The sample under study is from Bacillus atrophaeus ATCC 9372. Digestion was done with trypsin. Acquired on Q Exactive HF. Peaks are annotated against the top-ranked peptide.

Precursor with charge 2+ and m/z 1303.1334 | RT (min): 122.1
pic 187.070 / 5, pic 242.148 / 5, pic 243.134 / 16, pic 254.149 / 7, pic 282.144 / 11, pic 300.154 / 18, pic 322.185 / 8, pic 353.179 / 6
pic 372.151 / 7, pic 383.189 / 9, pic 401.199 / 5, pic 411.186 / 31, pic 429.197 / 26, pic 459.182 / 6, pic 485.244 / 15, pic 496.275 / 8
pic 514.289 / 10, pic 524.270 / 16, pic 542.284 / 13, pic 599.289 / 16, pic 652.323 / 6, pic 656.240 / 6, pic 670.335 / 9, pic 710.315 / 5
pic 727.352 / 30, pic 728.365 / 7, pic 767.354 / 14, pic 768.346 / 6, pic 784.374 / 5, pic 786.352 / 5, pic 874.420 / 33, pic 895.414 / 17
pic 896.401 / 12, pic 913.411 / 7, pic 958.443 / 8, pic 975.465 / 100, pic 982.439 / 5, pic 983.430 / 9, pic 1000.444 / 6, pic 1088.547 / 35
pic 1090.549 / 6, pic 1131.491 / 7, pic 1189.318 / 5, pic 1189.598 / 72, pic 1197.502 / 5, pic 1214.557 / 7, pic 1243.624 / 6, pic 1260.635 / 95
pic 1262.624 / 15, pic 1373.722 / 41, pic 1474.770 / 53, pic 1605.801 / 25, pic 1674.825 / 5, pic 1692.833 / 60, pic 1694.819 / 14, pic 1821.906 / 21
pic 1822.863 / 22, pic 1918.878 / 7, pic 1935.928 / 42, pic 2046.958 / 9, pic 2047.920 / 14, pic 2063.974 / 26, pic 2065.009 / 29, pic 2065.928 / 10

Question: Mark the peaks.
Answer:
* 975.465 = y7
* 1260.635 = y10
* 1189.598 = y9
* 1692.833 = y14
* 1474.770 = y12
* 1935.928 = y16
* 1373.722 = y11
* 1088.547 = y8
* 874.420 = y6
* 411.186 = b4-H2O
* 727.352 = y5
* 429.197 = b4
* 2063.974 = y17
* 1605.801 = y13
* 1821.906 = y15
* 300.154 = b3
* 895.414 = b8-H2O
* 599.289 = y4
* 243.134 = int. LE
* 524.270 = b5-H2O
* 485.244 = y3
* 767.354 = b7-NH3
* 542.284 = b5
* 896.401 = b8-NH3
* 282.144 = b3-H2O
* 670.335 = b6
* 2046.958 = y17-NH3
* 983.430 = b9-NH3
* 322.185 = y2
* 958.443 = y7-NH3
* 1131.491 = b10
* 372.151 = int. QNE
* 1918.878 = y16-NH3
* 913.411 = b8
* 1000.444 = b9
* 1243.624 = y10-NH3
* 459.182 = int. QNES
* 652.323 = b6-H2O
* 242.148 = int. IQ
* 401.199 = a4
* 1674.825 = y14-H2O
* 710.315 = y5-NH3
* 187.070 = b2
* 982.439 = b9-H2O
* 784.374 = b7

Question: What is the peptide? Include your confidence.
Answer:
* EGLEIQNESMTLATITFQNYFR, 0.99

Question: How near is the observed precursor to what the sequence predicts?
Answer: Theoretical m/z 1303.1338; mass error -0.3 ppm.

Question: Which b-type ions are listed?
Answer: b2, b3, b4, b5, b6, b7, b8, b9 and b10.

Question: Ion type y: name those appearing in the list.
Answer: y2, y3, y4, y5, y6, y7, y8, y9, y10, y11, y12, y13, y14, y15, y16 and y17.

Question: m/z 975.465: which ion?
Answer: m/z 975.465, ion y7, the last 7 residues (TFQNYFR), charge 1+.